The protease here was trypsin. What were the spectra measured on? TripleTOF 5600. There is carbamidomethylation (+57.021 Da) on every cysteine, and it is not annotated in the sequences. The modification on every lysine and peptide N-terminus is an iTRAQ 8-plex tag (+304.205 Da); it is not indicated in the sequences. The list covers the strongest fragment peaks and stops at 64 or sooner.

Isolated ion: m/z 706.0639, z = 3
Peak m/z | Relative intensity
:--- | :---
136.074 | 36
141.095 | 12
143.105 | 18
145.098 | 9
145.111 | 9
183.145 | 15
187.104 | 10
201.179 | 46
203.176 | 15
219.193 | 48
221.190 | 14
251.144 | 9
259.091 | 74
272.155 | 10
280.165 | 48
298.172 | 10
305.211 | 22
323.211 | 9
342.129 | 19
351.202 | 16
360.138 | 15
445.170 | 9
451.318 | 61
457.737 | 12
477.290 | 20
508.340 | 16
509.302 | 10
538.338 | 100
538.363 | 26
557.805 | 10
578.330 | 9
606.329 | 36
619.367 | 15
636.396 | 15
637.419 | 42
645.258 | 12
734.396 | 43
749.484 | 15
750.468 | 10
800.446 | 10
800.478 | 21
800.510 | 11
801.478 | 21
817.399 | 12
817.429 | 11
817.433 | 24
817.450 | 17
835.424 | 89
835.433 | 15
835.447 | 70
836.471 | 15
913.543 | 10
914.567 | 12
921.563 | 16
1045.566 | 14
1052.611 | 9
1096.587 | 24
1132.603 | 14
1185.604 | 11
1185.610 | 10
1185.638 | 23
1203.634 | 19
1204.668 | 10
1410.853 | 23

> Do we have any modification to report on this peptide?
No reportable modification.

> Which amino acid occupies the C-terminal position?
Residue: lysine (K).

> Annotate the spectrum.
y1 (451.318), y2 (538.338), y3 (637.419), y4 (800.478), y5 (913.543), b2 (477.290), b3 (606.329), b4 (734.396), b5 (835.447), b7 (1045.566), b8 (1132.603), b9 (1203.634), b5-H2O (817.433), b9-H2O (1185.638), a3 (578.330), internal PLS-H2O (280.165), internal PLS (298.172), imm Y (136.074), cleaved tag (305.211), y4 isotope (801.478)

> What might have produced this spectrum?
TAEQTPLSALYVSK, probability 99%

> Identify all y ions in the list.
y1, y2, y3, y4 and y5.

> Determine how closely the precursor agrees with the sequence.
The theoretical value, m/z 706.0752, yields a relative error of -16.0 ppm.

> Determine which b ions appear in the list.
b2, b3, b4, b5, b7, b8 and b9.

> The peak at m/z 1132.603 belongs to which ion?
The m/z 1132.603 peak is b8, meaning the first 8 residues (TAEQTPLS), charge 1+.